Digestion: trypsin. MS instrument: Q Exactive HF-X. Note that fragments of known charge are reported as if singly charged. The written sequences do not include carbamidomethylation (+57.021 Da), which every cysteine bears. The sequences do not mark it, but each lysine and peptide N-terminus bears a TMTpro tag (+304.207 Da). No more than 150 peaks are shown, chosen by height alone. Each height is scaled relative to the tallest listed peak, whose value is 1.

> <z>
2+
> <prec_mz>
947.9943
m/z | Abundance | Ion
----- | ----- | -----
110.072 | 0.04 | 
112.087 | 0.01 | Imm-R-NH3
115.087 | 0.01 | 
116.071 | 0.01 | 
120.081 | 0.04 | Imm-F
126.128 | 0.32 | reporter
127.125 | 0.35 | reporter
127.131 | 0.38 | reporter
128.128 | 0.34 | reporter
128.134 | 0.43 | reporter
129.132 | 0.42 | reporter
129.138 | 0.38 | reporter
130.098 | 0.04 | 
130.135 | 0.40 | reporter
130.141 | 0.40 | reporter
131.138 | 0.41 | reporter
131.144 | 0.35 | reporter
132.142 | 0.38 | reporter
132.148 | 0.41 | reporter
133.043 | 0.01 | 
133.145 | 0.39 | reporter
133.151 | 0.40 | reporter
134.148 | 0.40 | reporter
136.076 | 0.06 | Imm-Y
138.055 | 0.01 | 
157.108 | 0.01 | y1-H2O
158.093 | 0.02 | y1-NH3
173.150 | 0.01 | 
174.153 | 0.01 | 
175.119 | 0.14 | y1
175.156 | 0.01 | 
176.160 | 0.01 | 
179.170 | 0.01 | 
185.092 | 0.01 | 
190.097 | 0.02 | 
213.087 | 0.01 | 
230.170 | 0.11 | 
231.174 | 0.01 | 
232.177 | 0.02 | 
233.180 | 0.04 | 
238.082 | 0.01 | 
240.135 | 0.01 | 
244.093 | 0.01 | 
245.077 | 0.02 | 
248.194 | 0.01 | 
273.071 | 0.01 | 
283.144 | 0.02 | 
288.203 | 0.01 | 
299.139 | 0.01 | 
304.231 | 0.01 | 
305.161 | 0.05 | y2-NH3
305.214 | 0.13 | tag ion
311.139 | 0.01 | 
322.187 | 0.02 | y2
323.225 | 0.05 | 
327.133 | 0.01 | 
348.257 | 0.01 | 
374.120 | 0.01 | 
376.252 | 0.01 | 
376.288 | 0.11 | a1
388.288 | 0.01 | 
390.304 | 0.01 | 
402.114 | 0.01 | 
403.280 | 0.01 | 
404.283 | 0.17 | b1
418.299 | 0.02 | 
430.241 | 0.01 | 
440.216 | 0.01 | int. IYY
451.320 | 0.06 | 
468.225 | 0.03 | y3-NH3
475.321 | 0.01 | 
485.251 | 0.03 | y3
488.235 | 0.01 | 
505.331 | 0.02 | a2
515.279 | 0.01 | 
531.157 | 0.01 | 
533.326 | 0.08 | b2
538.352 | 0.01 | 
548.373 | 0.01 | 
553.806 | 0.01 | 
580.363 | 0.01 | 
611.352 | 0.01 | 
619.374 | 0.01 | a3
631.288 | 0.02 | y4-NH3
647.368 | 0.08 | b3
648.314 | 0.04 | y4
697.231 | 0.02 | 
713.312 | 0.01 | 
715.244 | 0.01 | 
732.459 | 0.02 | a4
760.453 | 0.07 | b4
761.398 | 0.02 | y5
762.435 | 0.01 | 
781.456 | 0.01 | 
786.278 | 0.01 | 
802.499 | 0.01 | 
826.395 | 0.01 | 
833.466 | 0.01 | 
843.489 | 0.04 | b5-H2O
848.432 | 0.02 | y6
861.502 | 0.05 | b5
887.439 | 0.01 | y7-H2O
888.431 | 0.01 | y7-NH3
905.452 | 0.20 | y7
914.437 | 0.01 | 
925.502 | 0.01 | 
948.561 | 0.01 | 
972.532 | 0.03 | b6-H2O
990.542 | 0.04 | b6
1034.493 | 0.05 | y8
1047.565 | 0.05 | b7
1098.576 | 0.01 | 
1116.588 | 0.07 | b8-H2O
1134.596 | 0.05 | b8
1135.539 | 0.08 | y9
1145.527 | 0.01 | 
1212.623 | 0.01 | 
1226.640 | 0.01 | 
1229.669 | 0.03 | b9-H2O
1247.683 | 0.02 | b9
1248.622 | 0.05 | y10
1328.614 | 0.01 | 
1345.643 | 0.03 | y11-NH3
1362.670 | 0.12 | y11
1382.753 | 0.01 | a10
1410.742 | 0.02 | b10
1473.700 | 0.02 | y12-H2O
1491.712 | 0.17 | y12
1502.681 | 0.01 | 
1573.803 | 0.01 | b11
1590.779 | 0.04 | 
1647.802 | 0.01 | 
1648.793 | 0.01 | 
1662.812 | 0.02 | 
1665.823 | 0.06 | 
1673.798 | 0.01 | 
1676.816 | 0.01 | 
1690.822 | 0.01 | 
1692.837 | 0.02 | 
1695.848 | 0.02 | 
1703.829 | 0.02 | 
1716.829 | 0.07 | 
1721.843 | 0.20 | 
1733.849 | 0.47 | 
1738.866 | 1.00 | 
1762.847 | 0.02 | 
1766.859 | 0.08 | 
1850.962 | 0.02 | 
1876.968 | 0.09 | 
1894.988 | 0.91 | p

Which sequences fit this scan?
VENLTEGSIYYFR (0.99)

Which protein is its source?
Titin (TTN, A0A9F5I8Y1), residues 23469 to 23481.

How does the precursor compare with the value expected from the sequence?
Calculated m/z 947.9971 implies an error of -3.0 ppm.